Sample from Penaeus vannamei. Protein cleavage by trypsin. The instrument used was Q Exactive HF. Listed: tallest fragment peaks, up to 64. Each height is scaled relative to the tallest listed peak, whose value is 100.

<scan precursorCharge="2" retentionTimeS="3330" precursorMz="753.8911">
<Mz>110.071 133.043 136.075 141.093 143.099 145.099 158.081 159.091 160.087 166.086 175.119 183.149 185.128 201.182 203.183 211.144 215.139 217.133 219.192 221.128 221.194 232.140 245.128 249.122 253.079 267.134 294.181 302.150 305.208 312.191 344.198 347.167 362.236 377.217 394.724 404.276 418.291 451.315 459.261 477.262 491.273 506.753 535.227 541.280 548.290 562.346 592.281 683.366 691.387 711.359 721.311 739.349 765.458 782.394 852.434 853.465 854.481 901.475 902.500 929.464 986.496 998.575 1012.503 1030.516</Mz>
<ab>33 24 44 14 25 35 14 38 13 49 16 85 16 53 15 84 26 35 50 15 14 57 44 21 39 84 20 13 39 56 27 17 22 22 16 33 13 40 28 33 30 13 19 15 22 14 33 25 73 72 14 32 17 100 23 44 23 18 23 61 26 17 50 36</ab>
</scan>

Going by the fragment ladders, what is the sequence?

The precursor m/z of 753.8911 at charge 2+ translates to a neutral mass of 1505.768 Da.

The y ions, taken from the C-terminus, build up from water plus a proton (19.018):
y1 166.086: +147.068 = F
y2 267.134: +101.048 = T
y4 477.262: +210.128 = possibly L/I + P (order not shown)
The gap from the last y ion to the whole peptide (MH+) is 1029.51, which corresponds to an unread stretch

In the b series, reading runs from the N-terminus and begins at a proton (1.007):
b1 362.236: +361.229 = G with the terminal +304.21
b2 491.273: +129.037 = E
b3 548.290: +57.017 = G
b4 711.359: +163.069 = Y
b5 782.394: +71.035 = A
b6 929.464: +147.070 = F
b7 1030.516: +101.052 = T

These steps get as far as [iTRAQ8plex]-GEGYAFT<210.128>TF, leaving the gaps open.

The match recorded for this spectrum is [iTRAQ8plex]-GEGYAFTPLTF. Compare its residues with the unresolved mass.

- PL: calculated 210.137, observed 210.128
Whole peptide: calculated 1505.771 Da, measured 1505.768.

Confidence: 0.99
Peak annotations:
immonium Y 136.075
y1 166.086
y2-H2O 249.122
y2 267.134
int TPL-H2O 294.181
int TPL 312.191
b1 362.236
y4-H2O 459.261
y4 477.262
b2 491.273
b3 548.290
a4 683.366
b4 711.359
b5 782.394
a6 901.475
b6 929.464
b7-H2O 1012.503
b7 1030.516